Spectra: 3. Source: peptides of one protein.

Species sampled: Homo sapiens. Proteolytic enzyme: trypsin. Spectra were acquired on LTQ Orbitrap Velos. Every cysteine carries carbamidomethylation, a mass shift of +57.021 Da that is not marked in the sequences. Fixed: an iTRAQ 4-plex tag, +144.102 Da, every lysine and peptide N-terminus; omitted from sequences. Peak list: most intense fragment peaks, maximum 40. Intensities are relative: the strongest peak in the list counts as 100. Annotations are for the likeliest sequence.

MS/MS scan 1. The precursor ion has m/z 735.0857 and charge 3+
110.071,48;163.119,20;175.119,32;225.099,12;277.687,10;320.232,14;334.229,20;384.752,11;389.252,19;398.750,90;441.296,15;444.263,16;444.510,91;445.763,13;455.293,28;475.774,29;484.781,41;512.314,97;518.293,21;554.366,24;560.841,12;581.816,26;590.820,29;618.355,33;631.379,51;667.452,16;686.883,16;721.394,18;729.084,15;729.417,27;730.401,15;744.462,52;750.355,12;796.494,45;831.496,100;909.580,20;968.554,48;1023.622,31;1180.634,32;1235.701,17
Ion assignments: {"175.119": "y1", "389.252": "y3", "518.293": "y4", "631.379": "y5", "744.462": "y6", "831.496": "y7", "968.554": "y8", "484.781": "y8++", "1180.634": "y10", "590.820": "y10++", "554.366": "b2", "277.687": "b2++", "667.452": "b3", "334.229": "b3++", "796.494": "b4", "398.750": "b4++", "909.580": "b5", "455.293": "b5++", "1023.622": "b6", "512.314": "b6++", "560.841": "b7++", "1235.701": "b8", "618.355": "b8++", "686.883": "b9++", "730.401": "b10++", "475.774": "y8-H2O++", "581.816": "y10-H2O++", "721.394": "b10-H2O++", "729.084": "precursor-H2O+++", "729.417": "precursor-NH3+++", "225.099": "HS internal", "110.071": "imm(H)"}
Leading candidate: KHLEINPDHSIIETLR
Match confidence: almost certain, 99%

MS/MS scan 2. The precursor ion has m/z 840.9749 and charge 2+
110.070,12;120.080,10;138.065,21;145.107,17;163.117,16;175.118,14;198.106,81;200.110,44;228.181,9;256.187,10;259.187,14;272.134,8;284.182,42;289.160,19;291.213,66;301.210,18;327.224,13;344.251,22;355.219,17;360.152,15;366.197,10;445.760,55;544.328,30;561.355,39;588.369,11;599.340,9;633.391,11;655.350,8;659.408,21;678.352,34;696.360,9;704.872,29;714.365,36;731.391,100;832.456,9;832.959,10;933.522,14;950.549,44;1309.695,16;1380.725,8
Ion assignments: {"291.213": "y1", "561.355": "y3", "950.549": "y6", "1309.695": "y9", "655.350": "y9++", "1380.725": "y10", "301.210": "b1", "731.391": "b5", "366.197": "b5++", "544.328": "y3-NH3", "933.522": "y6-NH3", "355.219": "b2-NH3", "599.340": "b4-NH3", "714.365": "b5-NH3", "344.251": "a2", "832.456": "precursor-NH3++", "360.152": "PFD internal", "120.080": "imm(F)", "145.107": "intact tag", "832.959": "precursor-NH3++ isotope"}
Leading candidate: RAPFDLFENRK
Match confidence: almost certain, 99%

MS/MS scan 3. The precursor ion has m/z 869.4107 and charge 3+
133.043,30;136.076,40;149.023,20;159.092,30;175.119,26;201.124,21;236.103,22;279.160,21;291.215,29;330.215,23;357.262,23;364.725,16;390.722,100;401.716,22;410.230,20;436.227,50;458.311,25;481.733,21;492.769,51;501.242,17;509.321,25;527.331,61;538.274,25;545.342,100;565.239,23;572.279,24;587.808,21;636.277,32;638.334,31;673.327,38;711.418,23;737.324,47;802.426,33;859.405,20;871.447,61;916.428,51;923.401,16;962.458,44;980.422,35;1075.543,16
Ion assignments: {"175.119": "y1", "565.239": "y4", "636.277": "y5", "737.324": "y6", "923.401": "y7", "980.422": "y8", "357.262": "b2", "458.311": "b3", "545.342": "b4", "802.426": "b6", "962.458": "b7", "1075.543": "b8", "501.242": "y4-CH4SO", "572.279": "y5-CH4SO", "673.327": "y6-CH4SO", "859.405": "y7-CH4SO", "916.428": "y8-CH4SO", "527.331": "b4-H2O", "201.124": "VT internal", "133.043": "imm(C(cam))", "136.076": "imm(Y)", "159.092": "imm(W)"}
Leading candidate: LVTSPCCIVTSTYGWTANM(ox)ER
Match confidence: almost certain, 99%

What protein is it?
Heat shock protein HSP 90-alpha (HSP90AA1, P07900).

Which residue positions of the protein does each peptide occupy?
RAPFDLFENRK (346-356), LVTSPCCIVTSTYGWTANMER (592-612), KHLEINPDHSIIETLR (632-647).

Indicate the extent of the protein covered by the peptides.
They cover 7% of the protein, 48 of its 732 residues.